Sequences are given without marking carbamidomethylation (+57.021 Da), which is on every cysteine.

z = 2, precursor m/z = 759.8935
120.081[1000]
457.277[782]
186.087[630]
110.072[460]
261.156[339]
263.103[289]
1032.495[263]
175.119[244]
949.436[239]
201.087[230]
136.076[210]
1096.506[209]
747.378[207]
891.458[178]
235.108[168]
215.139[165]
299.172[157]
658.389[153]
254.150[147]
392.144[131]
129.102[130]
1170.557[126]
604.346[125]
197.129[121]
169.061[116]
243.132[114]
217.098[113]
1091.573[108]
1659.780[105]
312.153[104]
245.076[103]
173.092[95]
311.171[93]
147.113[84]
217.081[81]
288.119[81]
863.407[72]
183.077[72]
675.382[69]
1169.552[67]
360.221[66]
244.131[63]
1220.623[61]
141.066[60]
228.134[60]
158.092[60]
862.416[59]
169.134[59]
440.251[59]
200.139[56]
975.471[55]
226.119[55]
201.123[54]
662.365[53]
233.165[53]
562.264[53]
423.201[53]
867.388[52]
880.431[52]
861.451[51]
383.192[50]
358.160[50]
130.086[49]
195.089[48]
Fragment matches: 120.081 = imm F | 457.277 = y4 | 186.087 = b2 | 261.156 = y2 | 201.087 = int(EA) | 891.458 = y8 | 215.139 = int(LE-CO) | 299.172 = b3 | 129.102 = y1-H2O | 604.346 = y5 | 197.129 = int(PV) | 169.061 = b2-NH3 | 243.132 = int(LE) | 1091.573 = y10 | 173.092 = int(EA-CO) | 311.171 = int(PVN) | 147.113 = y1 | 217.081 = int(ES) | 288.119 = int(SEA) | 183.077 = int(EA-H2O) | 675.382 = y6 | 360.221 = y3 | 244.131 = y2-NH3 | 1220.623 = y11 | 228.134 = int(NL) | 158.092 = a2 | 169.134 = int(PV-CO) | 440.251 = y4-NH3 | 200.139 = int(NL-CO) | 201.123 = int(SI) | 130.086 = y1-NH3
Likeliest peptide: ANLESISEAFPVNK, 99%
Formula: C67H107N17O23; Bond coverage: 10 of 13; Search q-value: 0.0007; Observed mass: 1517.772 Da; Cleavage: one end was not made by the enzyme; Order taken from the database: A1-N2, S5-I6, S7-E8

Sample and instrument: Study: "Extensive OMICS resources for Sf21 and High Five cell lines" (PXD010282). Organisms in this study: Spodoptera frugiperda and Trichoplusia ni. Sample details: strain: Sf21; material: cells; extract: tryptic peptides, high pH reversed-phase prefractionated; method: MaxQuant Andromeda peak list, HCD FTMS. Digestion enzyme: trypsin. Fragment m/z values are singly charged equivalents where a charge could be assigned, and as recorded otherwise.